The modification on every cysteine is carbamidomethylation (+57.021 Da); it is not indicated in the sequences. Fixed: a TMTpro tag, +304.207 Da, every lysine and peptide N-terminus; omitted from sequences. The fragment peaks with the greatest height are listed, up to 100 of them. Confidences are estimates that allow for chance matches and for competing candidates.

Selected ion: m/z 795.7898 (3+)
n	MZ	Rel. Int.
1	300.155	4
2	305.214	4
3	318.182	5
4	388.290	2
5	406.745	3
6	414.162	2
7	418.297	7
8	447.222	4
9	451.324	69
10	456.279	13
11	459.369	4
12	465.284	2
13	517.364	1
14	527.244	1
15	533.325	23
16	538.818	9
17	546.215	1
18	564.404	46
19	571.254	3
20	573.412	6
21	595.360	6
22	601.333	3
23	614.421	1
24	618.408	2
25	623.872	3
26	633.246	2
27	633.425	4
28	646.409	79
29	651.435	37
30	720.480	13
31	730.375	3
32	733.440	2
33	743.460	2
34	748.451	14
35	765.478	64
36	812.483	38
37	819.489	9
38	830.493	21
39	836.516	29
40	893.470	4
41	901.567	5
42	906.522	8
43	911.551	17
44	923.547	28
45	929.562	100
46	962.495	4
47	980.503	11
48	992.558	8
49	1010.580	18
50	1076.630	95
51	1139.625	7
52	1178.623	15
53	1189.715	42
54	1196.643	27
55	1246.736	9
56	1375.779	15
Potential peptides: {"IDIPSVFIGESSANSLK": "almost certain, 99%"}
Modifications: only the fixed ones
Monoisotopic mass: 2384.3448 Da
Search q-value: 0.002
From protein: E3 ubiquitin-protein ligase RNF13 (RNF13, O43567)
Order not fixed by the main ion series: none
Fragment ions: {"451.32": "y1", "564.40": "y2", "651.44": "y3", "765.48": "y4", "836.52": "y5", "923.55": "y6", "1010.58": "y7", "1139.63": "y8", "1196.64": "y9", "418.30": "b1", "533.33": "b2", "646.41": "b3", "743.46": "b4", "830.49": "b5", "929.56": "b6", "1076.63": "b7", "1189.72": "b8", "1246.74": "b9", "1375.78": "b10", "633.43": "y3-H2O", "748.45": "y4-NH3", "819.49": "y5-NH3", "906.52": "y6-NH3", "1178.62": "y9-H2O", "812.48": "b5-H2O", "911.55": "b6-H2O", "618.41": "a3", "901.57": "a6", "300.16": "int IGE", "318.18": "int FIG", "447.22": "int FIGE", "601.33": "int PSVFIG", "305.21": "cleaved tag"}

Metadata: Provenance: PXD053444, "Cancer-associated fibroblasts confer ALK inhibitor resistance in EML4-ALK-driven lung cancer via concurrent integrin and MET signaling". Species of origin: Homo sapiens. Conditions of this sample: run type: fraction series; extract: whole proteome (no phospho-enrichment); tmt channels: vehicle (DMSO) or ALK inhibitor (AL1), monoculture or coculture with fibroblasts, 4 replicates each; fraction: 21. Enzyme used for proteolysis: trypsin. The mass spectrometer used for acquisition was Q Exactive.